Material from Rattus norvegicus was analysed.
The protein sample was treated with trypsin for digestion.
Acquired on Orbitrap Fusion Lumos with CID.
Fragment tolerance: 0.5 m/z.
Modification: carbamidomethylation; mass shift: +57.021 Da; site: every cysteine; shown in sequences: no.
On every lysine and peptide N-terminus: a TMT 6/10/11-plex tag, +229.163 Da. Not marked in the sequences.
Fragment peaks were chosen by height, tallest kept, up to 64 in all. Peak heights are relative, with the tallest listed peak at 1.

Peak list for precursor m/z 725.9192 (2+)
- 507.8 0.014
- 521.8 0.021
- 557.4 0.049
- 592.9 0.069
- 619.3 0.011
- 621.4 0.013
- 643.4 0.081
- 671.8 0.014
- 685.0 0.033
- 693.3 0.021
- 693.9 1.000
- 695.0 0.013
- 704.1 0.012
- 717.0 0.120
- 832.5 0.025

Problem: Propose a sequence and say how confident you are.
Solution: TSGKPIAATM(+15.99), confident

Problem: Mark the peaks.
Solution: 521.8 [b_6^2+], 557.4 [b_7^2+], 592.9 [b_8^2+], 643.4 [b_9^2+], 717.0 [p-H2O^2+], 832.5 [b_4]

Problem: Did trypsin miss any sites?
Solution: None.

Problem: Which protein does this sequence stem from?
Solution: Betaine--homocysteine S-methyltransferase 1 (Bhmt, O09171), residues 176 to 185; it is shared, with other genes numbering 1.